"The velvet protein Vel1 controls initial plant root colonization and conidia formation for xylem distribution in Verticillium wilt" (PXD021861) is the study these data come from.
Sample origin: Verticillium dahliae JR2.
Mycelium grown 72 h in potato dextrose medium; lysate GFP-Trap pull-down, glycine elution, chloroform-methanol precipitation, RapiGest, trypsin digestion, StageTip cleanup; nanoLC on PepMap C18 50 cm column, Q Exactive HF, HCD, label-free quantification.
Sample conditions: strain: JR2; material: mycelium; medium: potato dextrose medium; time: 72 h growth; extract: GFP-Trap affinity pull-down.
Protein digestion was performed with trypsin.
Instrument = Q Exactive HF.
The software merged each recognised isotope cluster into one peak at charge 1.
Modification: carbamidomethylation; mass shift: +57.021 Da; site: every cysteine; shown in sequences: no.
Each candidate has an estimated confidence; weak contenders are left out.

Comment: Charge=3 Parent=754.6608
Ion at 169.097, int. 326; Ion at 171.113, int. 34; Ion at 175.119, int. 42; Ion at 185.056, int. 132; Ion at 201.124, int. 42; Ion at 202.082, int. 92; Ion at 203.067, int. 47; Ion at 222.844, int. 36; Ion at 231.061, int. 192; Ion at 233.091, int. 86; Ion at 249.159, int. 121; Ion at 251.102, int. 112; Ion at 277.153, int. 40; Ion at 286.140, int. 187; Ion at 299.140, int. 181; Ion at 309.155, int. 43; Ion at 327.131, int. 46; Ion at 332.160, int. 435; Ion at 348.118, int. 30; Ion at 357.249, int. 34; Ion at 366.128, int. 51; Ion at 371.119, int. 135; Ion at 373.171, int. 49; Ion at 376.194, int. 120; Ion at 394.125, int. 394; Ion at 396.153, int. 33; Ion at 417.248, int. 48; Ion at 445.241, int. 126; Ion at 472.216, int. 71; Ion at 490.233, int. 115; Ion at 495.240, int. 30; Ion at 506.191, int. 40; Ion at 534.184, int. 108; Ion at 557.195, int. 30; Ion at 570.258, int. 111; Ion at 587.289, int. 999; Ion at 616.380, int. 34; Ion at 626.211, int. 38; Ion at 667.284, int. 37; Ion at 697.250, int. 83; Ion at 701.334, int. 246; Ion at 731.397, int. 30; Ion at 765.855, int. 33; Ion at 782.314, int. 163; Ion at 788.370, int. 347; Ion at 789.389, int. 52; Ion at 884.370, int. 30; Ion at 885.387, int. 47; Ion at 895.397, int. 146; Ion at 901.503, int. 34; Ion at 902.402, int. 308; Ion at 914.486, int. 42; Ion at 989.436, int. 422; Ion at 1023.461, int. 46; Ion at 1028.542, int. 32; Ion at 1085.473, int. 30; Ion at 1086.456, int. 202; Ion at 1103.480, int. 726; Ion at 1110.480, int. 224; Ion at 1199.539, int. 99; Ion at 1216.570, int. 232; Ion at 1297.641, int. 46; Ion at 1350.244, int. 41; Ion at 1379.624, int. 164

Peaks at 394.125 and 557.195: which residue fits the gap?
The spacing comes out at 163.070. That corresponds to tyrosine (Y), residue mass 163.063.

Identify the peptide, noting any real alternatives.
* DDYYSAPAYLNSNSNPNSNR [very high]

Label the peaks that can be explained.
internal-AP = 169.10; y1 = 175.12; internal-NS = 202.08; a2 = 203.07; b2 = 231.06; internal-YS-H2O = 233.09; internal-YL-CO = 249.16; internal-YS = 251.10; internal-YL = 277.15; internal-YY-CO = 299.14; internal-YY = 327.13; internal-PAY = 332.16; a3 = 366.13; y3 = 376.19; b3 = 394.13; internal-PAYL = 445.24; y4 = 490.23; b4 = 557.20; y5-NH3 = 570.26; y5 = 587.29; b5-H2O = 626.21; b6-H2O = 697.25; y6 = 701.33; y14-NH3²⁺ = 765.86; y7 = 788.37; y8-NH3 = 885.39; y8 = 902.40; y9 = 989.44; y10-H2O = 1085.47; y10-NH3 = 1086.46; y10 = 1103.48; y11-NH3 = 1199.54; y11 = 1216.57; y12 = 1379.62

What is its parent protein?
Velvet domain-containing protein (BJF96_g8878, A0AA45AHQ6), residues 18 to 37 (shared; other genes: 1).

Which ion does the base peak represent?
m/z 587.289 corresponds to y5, i.e. the last 5 residues (PNSNR), charge 1+.

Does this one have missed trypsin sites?
Count: 0.